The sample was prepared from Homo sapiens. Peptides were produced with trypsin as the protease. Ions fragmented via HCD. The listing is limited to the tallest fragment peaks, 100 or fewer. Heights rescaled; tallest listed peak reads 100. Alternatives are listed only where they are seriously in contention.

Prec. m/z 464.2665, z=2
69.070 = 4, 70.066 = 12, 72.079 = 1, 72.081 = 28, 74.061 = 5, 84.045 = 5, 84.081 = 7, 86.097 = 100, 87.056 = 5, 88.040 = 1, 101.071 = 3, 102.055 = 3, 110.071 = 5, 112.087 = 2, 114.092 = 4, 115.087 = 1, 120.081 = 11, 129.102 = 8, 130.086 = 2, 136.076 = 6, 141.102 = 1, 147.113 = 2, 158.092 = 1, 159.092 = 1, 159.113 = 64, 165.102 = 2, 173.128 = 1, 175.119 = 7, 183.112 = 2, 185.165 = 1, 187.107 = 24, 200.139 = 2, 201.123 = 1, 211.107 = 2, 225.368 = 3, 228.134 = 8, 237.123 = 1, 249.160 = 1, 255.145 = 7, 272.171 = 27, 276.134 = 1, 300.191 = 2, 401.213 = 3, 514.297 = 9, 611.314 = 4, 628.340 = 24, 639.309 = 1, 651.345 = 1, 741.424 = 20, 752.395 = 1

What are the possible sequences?
SVINLEPR, very high

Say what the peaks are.
70.066,immonium P
72.081,immonium V
84.045,immonium E-H2O
86.097,immonium L/I
87.056,immonium N
102.055,immonium E
112.087,immonium R-NH3
158.092,y1-NH3
159.113,a2
175.119,y1
187.107,b2
200.139,internal IN-CO
228.134,internal IN
255.145,y2-NH3
272.171,y2
300.191,b3
401.213,y3
514.297,y4
611.314,y5-NH3
628.340,y5
741.424,y6

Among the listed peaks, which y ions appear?
y1, y2, y3, y4, y5 and y6.

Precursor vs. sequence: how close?
The expected m/z is 464.2665, making the error -0.1 ppm.

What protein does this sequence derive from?
Cartilage intermediate layer protein 1 (CILP, O75339), residues 776 to 783.

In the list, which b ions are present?
b2 and b3.